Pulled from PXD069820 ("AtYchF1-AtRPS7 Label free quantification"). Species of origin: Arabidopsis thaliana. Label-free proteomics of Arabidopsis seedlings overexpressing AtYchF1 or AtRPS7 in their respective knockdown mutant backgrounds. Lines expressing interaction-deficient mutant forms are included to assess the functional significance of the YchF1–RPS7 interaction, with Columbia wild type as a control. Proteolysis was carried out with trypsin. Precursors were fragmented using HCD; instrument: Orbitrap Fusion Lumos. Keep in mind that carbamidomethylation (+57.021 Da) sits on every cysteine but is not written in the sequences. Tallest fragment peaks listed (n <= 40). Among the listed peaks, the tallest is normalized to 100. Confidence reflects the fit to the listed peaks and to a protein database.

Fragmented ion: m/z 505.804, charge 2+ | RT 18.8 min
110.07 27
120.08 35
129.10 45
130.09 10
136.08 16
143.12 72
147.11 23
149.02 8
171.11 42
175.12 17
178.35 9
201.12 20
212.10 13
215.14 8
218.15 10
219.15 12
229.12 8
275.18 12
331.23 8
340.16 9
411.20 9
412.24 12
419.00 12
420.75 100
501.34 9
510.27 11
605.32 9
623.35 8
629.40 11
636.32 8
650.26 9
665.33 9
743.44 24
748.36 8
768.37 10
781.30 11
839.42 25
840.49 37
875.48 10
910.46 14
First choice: AVPNQAVLAK
Reliability: 99%
Also possible: none found
Chemical formula: C45H79N13O13 | Intensity explained: 63% | Bonds covered: 7 of 9 | Species: Arabidopsis thaliana
Labelled peaks: 129.10 y1-H2O, 130.09 y1-NH3, 143.12 a2, 147.11 y1, 171.11 b2, 201.12 y2-NH3, 212.10 internal PN, 218.15 y2, 331.23 y3, 340.16 internal PNQ, 411.20 internal PNQA, 412.24 y8-NH3²⁺, 420.75 y8²⁺, 501.34 y5, 510.27 b5, 623.35 internal PNQAVL, 629.40 y6, 743.44 y7, 840.49 y8